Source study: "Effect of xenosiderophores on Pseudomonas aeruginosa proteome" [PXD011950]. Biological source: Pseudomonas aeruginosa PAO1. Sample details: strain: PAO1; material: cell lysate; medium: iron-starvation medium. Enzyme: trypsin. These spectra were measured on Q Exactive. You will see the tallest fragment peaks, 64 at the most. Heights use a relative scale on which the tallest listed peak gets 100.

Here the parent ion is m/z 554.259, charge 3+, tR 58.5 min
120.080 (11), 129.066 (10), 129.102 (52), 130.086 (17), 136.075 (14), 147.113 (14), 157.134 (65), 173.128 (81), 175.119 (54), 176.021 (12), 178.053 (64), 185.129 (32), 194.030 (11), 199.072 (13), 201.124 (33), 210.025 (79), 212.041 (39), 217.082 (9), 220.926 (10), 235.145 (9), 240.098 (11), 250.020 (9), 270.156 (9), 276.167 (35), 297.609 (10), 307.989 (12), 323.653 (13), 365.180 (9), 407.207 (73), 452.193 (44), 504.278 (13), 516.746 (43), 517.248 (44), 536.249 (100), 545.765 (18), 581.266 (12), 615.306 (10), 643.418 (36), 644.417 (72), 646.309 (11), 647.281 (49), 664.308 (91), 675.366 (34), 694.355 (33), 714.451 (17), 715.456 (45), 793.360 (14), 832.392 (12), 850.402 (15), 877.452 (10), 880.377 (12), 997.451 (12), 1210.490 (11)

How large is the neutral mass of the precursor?
1659.755 Da, calculated as (m/z − 1.00728) × 3.

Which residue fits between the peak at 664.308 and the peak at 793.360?
It works out to 129.052, which fits glutamate (E) (residue mass 129.043).

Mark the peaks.
y1 = 175.119 | y2 = 276.167 | y3 = 407.207 | y4 = 536.249 | y5 = 664.308 | y6 = 793.360 | y7 = 880.377 | y10 = 1210.490 | b2 = 201.124 | b6 = 694.355 | b9 = 997.451 | y5-H2O = 646.309 | y5-NH3 = 647.281 | y5-H2O++ = 323.653 | b8-H2O = 850.402 | a2 = 173.128 | internal ES-H2O = 199.072 | internal ES = 217.082

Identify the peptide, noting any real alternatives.
1) SLIHNESSEQEMTR - 0.99

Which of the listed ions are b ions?
b2, b6 and b9.

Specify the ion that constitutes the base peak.
The ion y4 accounts for m/z 536.249: the last 4 residues (EMTR), charge 1+.

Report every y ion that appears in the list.
y1, y2, y3, y4, y5, y6, y7 and y10.